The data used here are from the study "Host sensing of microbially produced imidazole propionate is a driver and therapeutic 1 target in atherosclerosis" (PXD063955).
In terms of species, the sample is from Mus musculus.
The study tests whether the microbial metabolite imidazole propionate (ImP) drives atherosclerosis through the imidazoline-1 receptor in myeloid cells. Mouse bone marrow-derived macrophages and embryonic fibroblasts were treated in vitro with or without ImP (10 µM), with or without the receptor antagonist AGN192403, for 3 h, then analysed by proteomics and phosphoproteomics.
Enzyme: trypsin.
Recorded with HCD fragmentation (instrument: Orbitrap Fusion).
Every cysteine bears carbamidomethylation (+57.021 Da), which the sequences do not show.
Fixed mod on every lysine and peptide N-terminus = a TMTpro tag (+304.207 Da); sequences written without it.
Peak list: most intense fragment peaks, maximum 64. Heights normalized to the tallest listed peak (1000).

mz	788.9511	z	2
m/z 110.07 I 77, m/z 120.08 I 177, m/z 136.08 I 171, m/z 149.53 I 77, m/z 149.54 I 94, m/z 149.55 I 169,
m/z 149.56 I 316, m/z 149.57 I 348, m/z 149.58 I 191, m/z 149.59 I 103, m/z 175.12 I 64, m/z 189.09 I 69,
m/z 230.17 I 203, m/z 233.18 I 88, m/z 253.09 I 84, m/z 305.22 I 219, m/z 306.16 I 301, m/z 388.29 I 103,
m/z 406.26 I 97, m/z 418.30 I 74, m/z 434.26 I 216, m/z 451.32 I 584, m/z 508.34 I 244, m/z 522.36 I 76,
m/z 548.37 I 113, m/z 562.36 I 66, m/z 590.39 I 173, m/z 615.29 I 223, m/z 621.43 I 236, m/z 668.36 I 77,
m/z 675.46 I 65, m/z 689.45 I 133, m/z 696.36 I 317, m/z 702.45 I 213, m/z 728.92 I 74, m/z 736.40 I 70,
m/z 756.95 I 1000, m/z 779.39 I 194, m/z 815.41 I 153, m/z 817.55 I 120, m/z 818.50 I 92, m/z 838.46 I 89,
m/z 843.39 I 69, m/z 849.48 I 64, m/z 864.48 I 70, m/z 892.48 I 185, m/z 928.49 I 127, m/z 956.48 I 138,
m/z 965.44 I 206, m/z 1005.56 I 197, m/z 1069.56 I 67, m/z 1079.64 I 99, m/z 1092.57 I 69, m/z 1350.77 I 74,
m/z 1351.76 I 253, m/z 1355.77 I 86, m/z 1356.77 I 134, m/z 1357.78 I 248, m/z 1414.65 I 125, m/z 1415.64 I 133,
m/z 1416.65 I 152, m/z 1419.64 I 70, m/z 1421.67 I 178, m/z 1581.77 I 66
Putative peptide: EFDM(+15.99)ILGK (0.99)
Modifications: oxidation on M4
Share of listed intensity explained: 40%
Protein: Nuclear pore complex protein Nup93 (Nup93, Q8BJ71)
Neutral mass: 1575.888 Da
Order not shown by the fragments: F2-D3
Peak annotations: 120.08 -> imm F, 305.22 -> whole tag, 406.26 -> a1, 434.26 -> b1, 451.32 -> y1, 508.34 -> y2, 621.43 -> y3, 668.36 -> a3, 696.36 -> b3, 756.95 -> parent-CH4SO²⁺, 779.39 -> b4-CH4SO, 817.55 -> y5-CH4SO, 843.39 -> b4, 892.48 -> b5-CH4SO, 956.48 -> b5, 1005.56 -> b6-CH4SO, 1069.56 -> b6